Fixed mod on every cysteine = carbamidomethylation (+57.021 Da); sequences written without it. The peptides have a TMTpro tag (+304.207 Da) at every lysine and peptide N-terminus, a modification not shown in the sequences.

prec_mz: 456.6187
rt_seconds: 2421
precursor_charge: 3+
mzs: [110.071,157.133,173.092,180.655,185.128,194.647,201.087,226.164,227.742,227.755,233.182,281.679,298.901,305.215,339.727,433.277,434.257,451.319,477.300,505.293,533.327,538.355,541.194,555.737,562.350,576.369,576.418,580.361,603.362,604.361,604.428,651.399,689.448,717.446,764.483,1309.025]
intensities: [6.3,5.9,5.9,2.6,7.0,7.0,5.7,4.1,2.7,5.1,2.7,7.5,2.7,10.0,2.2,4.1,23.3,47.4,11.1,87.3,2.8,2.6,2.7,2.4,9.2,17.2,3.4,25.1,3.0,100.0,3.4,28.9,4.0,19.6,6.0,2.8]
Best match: EAVLAEK
Probability correct: 99%
Elemental formula: C49[13C]14H108N10[15N]4O18
Theoretical neutral mass: 1366.8317 Da
Precursor mass error: +1.9 ppm
Matched intensity: 88%
Cleavages seen: 6 of 6
Protein match: Pre-rRNA-processing protein TSR1 homolog (TSR1, Q2NL82)
Protein positions: 66-72
Taxon: Homo sapiens
Neutral mass: 1366.834 Da
Peak labels: int LA-CO 157.133, int AE-CO 173.092, int LA 185.128, int AE 201.087, y1^2 226.164, y2-H2O^2 281.679, intact tag 305.215, b1 434.257, y1 451.319, a2 477.300, b2 505.293, y2-H2O 562.350, a3 576.369, y2 580.361, b3 604.361, y3 651.399, a4 689.448, b4 717.446, y4 764.483

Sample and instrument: The sample is from Homo sapiens. The sample: material: cells. Proteins were cut into peptides with trypsin. Tandem mass spectra were obtained by HCD.